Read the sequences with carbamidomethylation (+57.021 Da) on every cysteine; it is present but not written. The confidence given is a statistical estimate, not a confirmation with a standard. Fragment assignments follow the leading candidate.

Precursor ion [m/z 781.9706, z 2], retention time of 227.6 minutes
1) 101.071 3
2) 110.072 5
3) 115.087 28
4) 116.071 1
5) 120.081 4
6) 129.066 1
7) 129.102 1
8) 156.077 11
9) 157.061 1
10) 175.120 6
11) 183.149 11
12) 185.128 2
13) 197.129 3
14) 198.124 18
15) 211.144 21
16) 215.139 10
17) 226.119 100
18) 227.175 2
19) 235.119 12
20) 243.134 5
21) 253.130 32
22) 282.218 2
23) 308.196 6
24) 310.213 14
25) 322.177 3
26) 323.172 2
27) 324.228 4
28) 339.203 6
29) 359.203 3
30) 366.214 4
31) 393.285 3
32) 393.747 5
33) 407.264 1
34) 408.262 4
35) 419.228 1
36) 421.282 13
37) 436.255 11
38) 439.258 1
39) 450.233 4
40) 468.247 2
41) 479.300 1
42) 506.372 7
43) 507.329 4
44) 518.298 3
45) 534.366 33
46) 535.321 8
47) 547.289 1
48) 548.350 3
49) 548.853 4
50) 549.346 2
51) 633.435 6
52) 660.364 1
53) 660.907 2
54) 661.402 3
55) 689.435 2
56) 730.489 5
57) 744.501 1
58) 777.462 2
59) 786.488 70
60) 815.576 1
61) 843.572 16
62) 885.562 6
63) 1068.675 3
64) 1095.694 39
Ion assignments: 156.077 y1 +H | 253.130 y2 +P | 366.214 y3 +L | 479.300 y4 +L | 689.435 y6 +PL | 786.488 y7 +P | 393.747 y7(2+) | 885.562 y8 +V | 1095.694 y10 +PL | 548.350 y10(2+) | 660.907 y12(2+) +PQ | 243.134 b2 +EL | 468.247 b4 +PQ | 235.119 y2-H2O | 322.177 b3-H2O | 450.233 b4-H2O | 547.289 b5-H2O | 215.139 a2 | 308.196 internal PPL | 310.213 internal PLV | 323.172 internal PQP | 324.228 internal PLL | 339.203 internal LPQ | 407.264 internal PLVP | 421.282 internal PPLL | 436.255 internal LPQP | 534.366 internal PPLLL | 535.321 internal PQPLV | 101.071 imm(Q) | 110.072 imm(H) | 548.853 y10(2+) M+1 | 661.402 y12(2+) M+1
Proposed peptide: ELPQPLVPPLLLPH, probability 0.99
Molecular formula: C76H123N17O18 | Calculated monoisotopic mass: 1561.9232 Da | Bond coverage: 9 of 13 | Neutral mass: 1561.927 Da | Order not fixed by the main ion series: E1-L2, P3-Q4, P5-L6, P9-L10

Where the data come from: The sample comes from Homo sapiens. Sample conditions: material: formalin-fixed paraffin-embedded tumor tissue; clinical group: diffuse large B-cell lymphoma; mixed: patient tumor and super-SILAC cell line standard; extract: tryptic peptides, strong anion exchange fractionation. Fragmentation | HCD.